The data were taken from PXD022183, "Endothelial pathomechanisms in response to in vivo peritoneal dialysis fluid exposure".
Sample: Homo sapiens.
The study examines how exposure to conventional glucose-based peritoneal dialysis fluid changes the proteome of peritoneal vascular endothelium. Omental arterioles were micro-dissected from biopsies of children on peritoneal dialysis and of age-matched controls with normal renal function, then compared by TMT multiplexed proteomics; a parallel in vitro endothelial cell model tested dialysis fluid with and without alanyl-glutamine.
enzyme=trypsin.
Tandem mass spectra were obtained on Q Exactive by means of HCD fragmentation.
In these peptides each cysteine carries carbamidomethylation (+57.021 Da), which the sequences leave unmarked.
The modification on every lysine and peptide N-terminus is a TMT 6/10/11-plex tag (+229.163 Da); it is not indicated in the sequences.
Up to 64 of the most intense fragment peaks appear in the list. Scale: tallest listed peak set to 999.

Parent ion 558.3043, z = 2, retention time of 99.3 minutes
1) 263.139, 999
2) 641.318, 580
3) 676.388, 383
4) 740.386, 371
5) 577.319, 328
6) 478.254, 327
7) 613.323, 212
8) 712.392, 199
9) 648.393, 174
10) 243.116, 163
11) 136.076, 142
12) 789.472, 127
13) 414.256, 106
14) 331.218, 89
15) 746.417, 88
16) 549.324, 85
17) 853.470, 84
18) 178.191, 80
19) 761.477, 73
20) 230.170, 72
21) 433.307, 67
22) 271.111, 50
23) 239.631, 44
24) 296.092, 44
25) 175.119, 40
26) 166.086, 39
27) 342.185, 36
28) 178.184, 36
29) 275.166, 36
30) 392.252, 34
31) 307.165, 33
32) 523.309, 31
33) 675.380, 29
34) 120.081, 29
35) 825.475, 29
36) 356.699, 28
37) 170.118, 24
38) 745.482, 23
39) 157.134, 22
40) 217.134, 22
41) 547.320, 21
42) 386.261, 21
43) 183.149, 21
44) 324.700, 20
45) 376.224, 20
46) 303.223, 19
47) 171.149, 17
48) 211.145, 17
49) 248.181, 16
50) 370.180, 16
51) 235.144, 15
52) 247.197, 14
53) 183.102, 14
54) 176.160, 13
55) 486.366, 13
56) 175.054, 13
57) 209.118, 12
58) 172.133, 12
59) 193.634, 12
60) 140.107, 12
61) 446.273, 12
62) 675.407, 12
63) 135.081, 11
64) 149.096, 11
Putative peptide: TM[Oxidation]YVLPF - 0.50; else TM[Oxidation]YVIPF - 0.50
Measured neutral mass: 1114.594 Da
Peak assignments (best match): imm F (120.081) | imm Y (136.076) | y1 (166.086) | int. LP-28 (183.149) | int. LP (211.145) | tag ion (230.170) | y2 (263.139) | a1 (303.223) | b1 (331.218) | y3 (376.224) | b2-64 (414.256) | b2 (478.254) | b3-64 (577.319) | a3 (613.323) | b3 (641.318) | b4-64 (676.388) | a4 (712.392) | b4 (740.386) | b5-64 (789.472) | a5 (825.475) | b5 (853.470)